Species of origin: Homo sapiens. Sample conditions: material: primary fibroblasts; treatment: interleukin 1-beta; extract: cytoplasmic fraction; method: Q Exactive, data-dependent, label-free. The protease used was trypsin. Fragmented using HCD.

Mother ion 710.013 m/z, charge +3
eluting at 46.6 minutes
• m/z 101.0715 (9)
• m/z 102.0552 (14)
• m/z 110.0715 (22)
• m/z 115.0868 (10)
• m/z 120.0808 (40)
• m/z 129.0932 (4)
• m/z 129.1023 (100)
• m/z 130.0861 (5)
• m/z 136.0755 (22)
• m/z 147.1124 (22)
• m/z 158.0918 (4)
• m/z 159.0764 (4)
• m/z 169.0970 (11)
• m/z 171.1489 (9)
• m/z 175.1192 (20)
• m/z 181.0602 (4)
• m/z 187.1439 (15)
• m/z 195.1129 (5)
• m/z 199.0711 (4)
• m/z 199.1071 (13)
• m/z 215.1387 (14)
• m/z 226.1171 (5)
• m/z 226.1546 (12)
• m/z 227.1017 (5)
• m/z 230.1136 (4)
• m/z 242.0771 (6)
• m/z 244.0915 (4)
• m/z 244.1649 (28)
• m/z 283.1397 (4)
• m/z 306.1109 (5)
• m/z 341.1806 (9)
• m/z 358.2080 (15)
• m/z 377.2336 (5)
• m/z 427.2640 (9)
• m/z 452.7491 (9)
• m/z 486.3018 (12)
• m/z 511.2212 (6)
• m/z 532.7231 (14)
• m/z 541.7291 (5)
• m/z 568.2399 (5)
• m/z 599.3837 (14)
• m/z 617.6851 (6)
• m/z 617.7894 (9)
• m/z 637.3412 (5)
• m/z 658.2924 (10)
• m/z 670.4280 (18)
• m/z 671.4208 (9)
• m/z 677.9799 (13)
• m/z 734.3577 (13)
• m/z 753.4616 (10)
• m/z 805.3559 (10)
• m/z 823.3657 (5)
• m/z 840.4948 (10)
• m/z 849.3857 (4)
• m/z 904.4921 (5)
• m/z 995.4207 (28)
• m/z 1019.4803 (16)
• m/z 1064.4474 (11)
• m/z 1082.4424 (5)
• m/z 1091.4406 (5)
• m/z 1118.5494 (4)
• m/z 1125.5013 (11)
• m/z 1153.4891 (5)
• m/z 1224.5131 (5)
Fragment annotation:
* 102.0552 = a1
* 120.0808 = imm F
* 129.1023 = y1-H2O
* 130.0861 = y1-NH3
* 147.1124 = y1
* 159.0764 = int(SA)
* 226.1546 = y2-H2O
* 230.1136 = int(SAA)
* 244.0915 = b2
* 244.1649 = y2
* 306.1109 = int(ASM(+15.99))
* 341.1806 = y3-NH3
* 358.2080 = y3
* 427.2640 = int(AIKN)
* 452.7491 = y8++
* 486.3018 = y4
* 511.2212 = b4-H2O
* 532.7231 = b9-H2O++
* 541.7291 = b9++
* 568.2399 = b10-H2O++
* 599.3837 = y5
* 658.2924 = b5-H2O
* 670.4280 = y6
* 753.4616 = y7-CH4SO
* 805.3559 = b6-H2O
* 823.3657 = b6
* 840.4948 = y8-CH4SO
* 904.4921 = y8
* 995.4207 = b8
* 1064.4474 = b9-H2O
* 1082.4424 = b9
* 1153.4891 = b10
* 1224.5131 = b11
Sequence: ENERFFGDSAASM(+15.99)AIKNPK
Probability: 99%
Next best: none
Modified residues: oxidation on M13; Calculated monoisotopic mass: 2127.0055 Da; Protein match: Hypoxia up-regulated protein 1 (HYOU1, Q9Y4L1); Residues whose order the peaks leave open: E1-N2, E3-F6, G7-D8, S12-M13